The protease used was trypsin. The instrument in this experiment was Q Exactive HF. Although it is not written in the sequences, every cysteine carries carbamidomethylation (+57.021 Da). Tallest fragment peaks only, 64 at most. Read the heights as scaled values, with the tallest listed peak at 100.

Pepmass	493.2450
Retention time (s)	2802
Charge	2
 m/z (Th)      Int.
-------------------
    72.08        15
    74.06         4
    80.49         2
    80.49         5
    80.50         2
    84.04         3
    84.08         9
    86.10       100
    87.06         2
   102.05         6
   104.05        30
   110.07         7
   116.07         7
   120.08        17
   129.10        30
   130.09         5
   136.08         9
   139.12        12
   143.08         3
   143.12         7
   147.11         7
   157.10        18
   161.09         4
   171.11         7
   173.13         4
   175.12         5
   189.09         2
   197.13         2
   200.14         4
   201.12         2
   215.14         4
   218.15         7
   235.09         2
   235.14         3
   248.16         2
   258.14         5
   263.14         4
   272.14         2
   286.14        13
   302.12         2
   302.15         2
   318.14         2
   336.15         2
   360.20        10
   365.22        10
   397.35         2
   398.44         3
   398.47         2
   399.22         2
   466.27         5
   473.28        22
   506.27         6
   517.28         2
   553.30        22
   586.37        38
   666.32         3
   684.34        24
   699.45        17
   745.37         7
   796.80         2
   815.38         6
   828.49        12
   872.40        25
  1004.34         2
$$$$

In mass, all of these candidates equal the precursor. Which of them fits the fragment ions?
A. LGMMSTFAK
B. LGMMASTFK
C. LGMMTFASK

A, namely LGMMSTFAK.

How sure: 99%
Assignments: 74.06 -> immonium T; 84.08 -> immonium K-NH3; 86.10 -> immonium L/I; 104.05 -> immonium M; 120.08 -> immonium F; 129.10 -> y(1)-H2O; 130.09 -> y(1)-NH3; 143.12 -> a(2); 147.11 -> y(1); 161.09 -> int. ST-CO; 171.11 -> b(2); 189.09 -> int. ST; 200.14 -> y(2)-H2O; 201.12 -> y(2)-NH3; 218.15 -> y(2); 302.15 -> b(3); 318.14 -> int. STF-H2O; 336.15 -> int. STF; 365.22 -> y(3); 466.27 -> y(4); 553.30 -> y(5); 666.32 -> y(6)-H2O; 684.34 -> y(6); 815.38 -> y(7); 872.40 -> y(8)
Further peaks fit a co-eluting peptide: GVEIILANR, 2+, precursor 492.79. Ions: 157.10 -> b(2); 175.12 -> y(1); 286.14 -> b(3); 360.20 -> y(3); 399.22 -> b(4); 473.28 -> y(4); 586.37 -> y(5); 699.45 -> y(6); 828.49 -> y(7)